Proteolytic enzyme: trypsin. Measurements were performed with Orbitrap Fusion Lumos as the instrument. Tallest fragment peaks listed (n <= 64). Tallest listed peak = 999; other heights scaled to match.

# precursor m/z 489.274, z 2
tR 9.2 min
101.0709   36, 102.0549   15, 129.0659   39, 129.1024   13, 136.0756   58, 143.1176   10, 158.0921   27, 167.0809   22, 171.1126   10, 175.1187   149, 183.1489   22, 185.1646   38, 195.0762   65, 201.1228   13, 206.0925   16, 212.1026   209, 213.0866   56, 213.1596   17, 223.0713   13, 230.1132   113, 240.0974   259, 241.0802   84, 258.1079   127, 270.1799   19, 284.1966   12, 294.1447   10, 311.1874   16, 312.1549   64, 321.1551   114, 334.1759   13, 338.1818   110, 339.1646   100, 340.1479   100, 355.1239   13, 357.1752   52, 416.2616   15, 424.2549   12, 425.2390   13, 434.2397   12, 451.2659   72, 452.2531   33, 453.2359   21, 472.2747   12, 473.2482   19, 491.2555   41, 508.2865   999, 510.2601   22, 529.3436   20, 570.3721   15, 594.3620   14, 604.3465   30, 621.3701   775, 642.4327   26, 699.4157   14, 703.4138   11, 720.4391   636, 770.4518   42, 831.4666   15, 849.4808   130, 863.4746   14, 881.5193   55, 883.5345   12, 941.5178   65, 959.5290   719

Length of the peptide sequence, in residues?
8 amino acid residues.

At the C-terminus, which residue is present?
It is arginine (R).

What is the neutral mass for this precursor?
In daltons, 976.533, from (m/z − 1.00728) × 2.

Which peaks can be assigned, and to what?
y1 +R: 175.1187
y2 +Y: 338.1818
y3 +L: 451.2659
y4 +G: 508.2865
y5 +L: 621.3701
y5^2: 311.1874
y6 +V: 720.4391
y7 +E: 849.4808
b2 +QE: 258.1079
b3 +V: 357.1752
y1-NH3: 158.0921
y2-NH3: 321.1551
y3-NH3: 434.2397
y4-NH3: 491.2555
y5-NH3: 604.3465
y6-NH3: 703.4138
y7-H2O: 831.4666
b2-H2O: 240.0974
b2-NH3: 241.0802
b3-H2O: 339.1646
b3-NH3: 340.1479
b4-H2O: 452.2531
b4-NH3: 453.2359
b5-NH3: 510.2601
a1: 101.0709
a2: 230.1132
int LG-CO: 143.1176
int LG: 171.1126
int VL-CO: 185.1646
int VL: 213.1596
int VLG: 270.1799
int LGL: 284.1966
int GLY: 334.1759
imm E: 102.0549
imm Y: 136.0756

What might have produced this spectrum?
#1 QEVLGLYR: 0.99

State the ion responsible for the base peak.
The peak at m/z 508.2865 comes from y4, that is, the last 4 residues (GLYR), charge 1+.

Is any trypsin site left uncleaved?
Missed cleavages: none.

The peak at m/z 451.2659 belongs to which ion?
Assignment for m/z 451.2659: y3, i.e. the last 3 residues (LYR), charge 1+.